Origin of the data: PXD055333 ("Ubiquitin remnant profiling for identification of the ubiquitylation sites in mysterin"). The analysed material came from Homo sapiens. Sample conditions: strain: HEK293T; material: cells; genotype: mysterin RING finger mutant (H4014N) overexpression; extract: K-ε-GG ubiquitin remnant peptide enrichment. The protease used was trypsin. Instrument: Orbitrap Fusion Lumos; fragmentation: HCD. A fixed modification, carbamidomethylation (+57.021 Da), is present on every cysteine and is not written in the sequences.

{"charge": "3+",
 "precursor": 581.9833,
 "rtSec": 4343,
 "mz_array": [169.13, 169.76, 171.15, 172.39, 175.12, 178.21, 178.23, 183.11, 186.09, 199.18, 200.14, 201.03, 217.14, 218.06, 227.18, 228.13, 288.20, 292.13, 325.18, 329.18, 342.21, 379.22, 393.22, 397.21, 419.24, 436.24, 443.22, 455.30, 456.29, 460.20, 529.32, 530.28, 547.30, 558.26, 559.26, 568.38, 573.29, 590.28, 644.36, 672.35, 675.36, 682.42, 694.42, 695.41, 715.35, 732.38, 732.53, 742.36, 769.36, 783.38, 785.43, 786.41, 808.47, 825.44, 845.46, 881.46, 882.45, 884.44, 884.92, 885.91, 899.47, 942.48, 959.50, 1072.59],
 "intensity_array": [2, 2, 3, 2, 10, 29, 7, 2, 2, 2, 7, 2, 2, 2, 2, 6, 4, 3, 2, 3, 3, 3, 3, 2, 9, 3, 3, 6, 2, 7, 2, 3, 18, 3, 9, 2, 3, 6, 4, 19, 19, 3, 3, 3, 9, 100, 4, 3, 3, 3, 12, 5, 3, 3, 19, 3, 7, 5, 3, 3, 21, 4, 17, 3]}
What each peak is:
175.12 y(1)
288.20 y(2)
419.24 y(3)
547.30 y(4)
675.36 y(5)
732.38 y(6)
845.46 y(7)
959.50 y(8)
1072.59 y(9)
218.06 b(2)
460.20 b(3)
559.26 b(4)
672.35 b(5)
785.43 b(6)
393.22 b(6)++
899.47 b(7)
530.28 y(4)-NH3
715.35 y(6)-NH3
942.48 y(8)-NH3
881.46 b(7)-H2O
882.45 b(7)-NH3
644.36 a(5)
186.09 int GQ
199.18 int LL-CO
200.14 int LN-CO
227.18 int LL
228.13 int LN
342.21 int K[+114.0429]V
455.30 int K[+114.0429]VL
568.38 int K[+114.0429]VLL
Putative peptide: GCK[+114.0429]VLLNIGQQMLR
Probability: 99%
Monoisotopic mass: 1742.9284 Da; Share of listed intensity explained: 72%; Bonds covered: 12 of 13; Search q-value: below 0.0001; Protein: High affinity cationic amino acid transporter 1 (SLC7A1, P30825); Protein positions: 2-15; Species: Homo sapiens; Observed mass: 1742.928 Da; Residues the ladder does not order: G1-C2